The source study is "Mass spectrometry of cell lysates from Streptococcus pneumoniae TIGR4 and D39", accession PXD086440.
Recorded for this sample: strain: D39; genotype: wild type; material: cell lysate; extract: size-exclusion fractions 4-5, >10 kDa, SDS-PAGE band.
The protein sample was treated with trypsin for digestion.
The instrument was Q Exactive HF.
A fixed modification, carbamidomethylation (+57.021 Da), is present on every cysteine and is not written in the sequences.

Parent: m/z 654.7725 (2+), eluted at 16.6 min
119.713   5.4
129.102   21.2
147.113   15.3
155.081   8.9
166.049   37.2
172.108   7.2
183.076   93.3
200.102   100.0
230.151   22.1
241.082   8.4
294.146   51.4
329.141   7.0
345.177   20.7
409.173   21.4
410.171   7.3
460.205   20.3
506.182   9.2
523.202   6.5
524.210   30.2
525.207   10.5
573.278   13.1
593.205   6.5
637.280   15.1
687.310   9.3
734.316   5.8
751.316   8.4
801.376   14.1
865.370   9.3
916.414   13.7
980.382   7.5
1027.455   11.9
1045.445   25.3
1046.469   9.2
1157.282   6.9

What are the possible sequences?
AQEDNNLDDM[Oxidation]K (prob. 99%)

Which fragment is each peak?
{"y1-H2O": 129.102, "y1": 147.113, "a2": 172.108, "b2-NH3": 183.076, "b2": 200.102, "y2-CH4SO": 230.151, "y2": 294.146, "b3": 329.141, "y3-CH4SO": 345.177, "y3": 409.173, "y4-CH4SO": 460.205, "y4-H2O": 506.182, "y4": 524.210, "y5": 637.280, "y6-NH3": 734.316, "y6": 751.316, "y7": 865.370, "y8": 980.382}

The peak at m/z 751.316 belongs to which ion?
m/z 751.316 is labelled y6, which refers to the last 6 residues (NLDDMK), charge 1+.

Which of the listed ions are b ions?
b2 and b3.

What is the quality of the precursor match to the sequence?
The m/z should be 654.7723 in theory, so the error is +0.4 ppm.

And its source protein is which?
Chaperone protein DnaK (dnaK, Q04LY0, Streptococcus pneumoniae), residues 545 to 555.